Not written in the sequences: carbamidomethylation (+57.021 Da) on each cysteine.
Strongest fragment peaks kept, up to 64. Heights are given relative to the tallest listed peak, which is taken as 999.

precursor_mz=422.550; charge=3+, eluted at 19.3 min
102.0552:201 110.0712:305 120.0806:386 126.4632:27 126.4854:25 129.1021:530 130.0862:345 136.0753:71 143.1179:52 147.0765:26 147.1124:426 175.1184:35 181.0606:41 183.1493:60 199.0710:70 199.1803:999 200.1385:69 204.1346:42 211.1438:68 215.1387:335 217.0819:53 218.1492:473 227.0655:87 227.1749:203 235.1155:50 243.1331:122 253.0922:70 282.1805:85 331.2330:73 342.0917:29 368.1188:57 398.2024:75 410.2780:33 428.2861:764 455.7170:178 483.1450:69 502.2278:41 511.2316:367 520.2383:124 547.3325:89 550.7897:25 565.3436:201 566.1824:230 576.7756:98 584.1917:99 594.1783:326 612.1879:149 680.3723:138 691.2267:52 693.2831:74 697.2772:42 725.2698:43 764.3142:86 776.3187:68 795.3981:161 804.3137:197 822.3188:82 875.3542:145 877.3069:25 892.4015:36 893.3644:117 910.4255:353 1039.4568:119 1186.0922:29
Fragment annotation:
y1	147.1124
y2	218.1492
y3	331.2330
y4	428.2861
y5	565.3436
y6	680.3723
y7	795.3981
y7(2+)	398.2024
y8	910.4255
y8(2+)	455.7170
y9	1039.4568
y9(2+)	520.2383
y10(2+)	576.7756
b2	227.1749
y1-H2O	129.1021
y1-NH3	130.0862
y2-H2O	200.1385
y4-H2O	410.2780
y9-H2O(2+)	511.2316
a2	199.1803
internal PI-CO	183.1493
internal PI	211.1438
internal LE-CO	215.1387
internal LE	243.1331
internal DH	253.0922
internal PIA	282.1805
internal DDH	368.1188
internal DDDH	483.1450
Imm-E	102.0552
Imm-H	110.0712
Best hit: LLEDDDHPIAK, high
Modifications: none; Theoretical neutral mass: 1264.6299 Da; Explained intensity: 71%; Backbone bonds with an ion: 10 of 10; Protein: Clathrin/coatomer adaptor adaptin-like N-terminal domain-containing protein (SMACR_04690, A0A8S8ZTF2); Order not shown by the fragments: none

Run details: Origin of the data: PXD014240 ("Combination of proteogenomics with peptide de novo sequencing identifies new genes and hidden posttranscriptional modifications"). This one is from Sordaria macrospora. Sample details: strain: R19027 (wild type); genotype: wild type; genome: PRJNA391581; material: mycelium; time: 7 days; medium: BMM liquid medium; method: trypsin digestion, pH 8. The proteins had been digested by trypsin.